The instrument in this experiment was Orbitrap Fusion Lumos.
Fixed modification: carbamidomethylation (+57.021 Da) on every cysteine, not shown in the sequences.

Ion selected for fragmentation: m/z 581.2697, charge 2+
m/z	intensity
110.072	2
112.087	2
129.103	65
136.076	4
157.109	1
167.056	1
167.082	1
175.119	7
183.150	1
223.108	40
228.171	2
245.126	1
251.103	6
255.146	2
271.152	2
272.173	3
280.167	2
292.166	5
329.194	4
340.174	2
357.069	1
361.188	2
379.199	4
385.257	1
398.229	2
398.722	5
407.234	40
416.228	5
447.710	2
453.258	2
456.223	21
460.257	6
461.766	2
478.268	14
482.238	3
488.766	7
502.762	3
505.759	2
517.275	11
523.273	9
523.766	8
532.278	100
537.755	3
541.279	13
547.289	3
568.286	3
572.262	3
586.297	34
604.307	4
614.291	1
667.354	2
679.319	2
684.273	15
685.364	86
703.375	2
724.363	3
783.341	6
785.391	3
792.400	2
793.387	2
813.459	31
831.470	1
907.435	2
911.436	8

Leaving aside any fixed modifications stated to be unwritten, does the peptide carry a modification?
Reportable modification: yes; phosphorylation on S5.

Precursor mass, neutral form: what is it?
It is 1160.525 Da, since (m/z − 1.00728) × 2 gives that value.

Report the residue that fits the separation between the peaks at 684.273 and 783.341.
A residue mass of 99.068, that of valine (V), matches the observed gap of 99.068.

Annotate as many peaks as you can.
112.087 [imm R-NH3], 136.076 [imm Y], 157.109 [y1-H2O], 175.119 [y1], 223.108 [a2], 228.171 [internal KV], 251.103 [b2], 255.146 [y2-NH3], 272.173 [y2], 292.166 [internal YK], 329.194 [y3], 361.188 [b3-H2O], 379.199 [b3], 407.234 [y8-H3PO4^2], 416.228 [y4], 447.710 [y8-NH3^2], 456.223 [y8^2], 460.257 [b4-H2O], 478.268 [b4], 488.766 [y9-H3PO4^2], 517.275 [y5], 532.278 [parent-H3PO4^2], 537.755 [y9^2], 547.289 [b5-H3PO4], 572.262 [parent-H2O^2], 586.297 [y6-H3PO4], 684.273 [y6], 685.364 [y7-H3PO4], 783.341 [y7], 813.459 [y8-H3PO4], 911.436 [y8]

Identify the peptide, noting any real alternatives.
SYKVS(ph)TSGPR
Confidence in the match: 0.98
Competing matches: none

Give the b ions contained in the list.
b2, b3 and b4.

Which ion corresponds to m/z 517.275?
m/z 517.275 = y5; the last 5 residues (TSGPR), charge 1+.